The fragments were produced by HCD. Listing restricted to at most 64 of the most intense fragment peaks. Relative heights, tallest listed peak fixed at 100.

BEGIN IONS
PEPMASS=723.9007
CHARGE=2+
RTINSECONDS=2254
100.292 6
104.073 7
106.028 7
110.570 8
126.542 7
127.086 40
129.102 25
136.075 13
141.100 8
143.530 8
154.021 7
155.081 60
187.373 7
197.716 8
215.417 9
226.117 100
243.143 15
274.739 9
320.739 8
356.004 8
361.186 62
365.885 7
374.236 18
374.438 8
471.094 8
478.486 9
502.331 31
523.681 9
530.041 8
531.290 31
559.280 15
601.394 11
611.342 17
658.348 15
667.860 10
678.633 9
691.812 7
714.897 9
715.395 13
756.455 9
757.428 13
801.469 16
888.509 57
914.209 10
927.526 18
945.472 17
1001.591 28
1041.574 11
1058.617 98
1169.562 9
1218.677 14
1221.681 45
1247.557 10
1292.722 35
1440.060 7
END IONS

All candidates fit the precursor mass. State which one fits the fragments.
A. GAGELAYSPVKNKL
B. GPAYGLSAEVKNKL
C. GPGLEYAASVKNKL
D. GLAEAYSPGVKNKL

Candidate B.

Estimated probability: 99%
Identified fragments:
* 127.086 = a2
* 136.075 = immonium Y
* 155.081 = b2
* 226.117 = b3
* 243.143 = internal KN
* 374.236 = y3
* 502.331 = y4
* 531.290 = a6
* 559.280 = b6
* 601.394 = y5
* 611.342 = y11^2+
* 658.348 = b13^2+
* 714.897 = p-H2O^2+
* 715.395 = p-H2O^2+ isotope
* 801.469 = y7
* 888.509 = y8
* 945.472 = b10
* 1001.591 = y9
* 1041.574 = y10-NH3
* 1058.617 = y10
* 1221.681 = y11
* 1292.722 = y12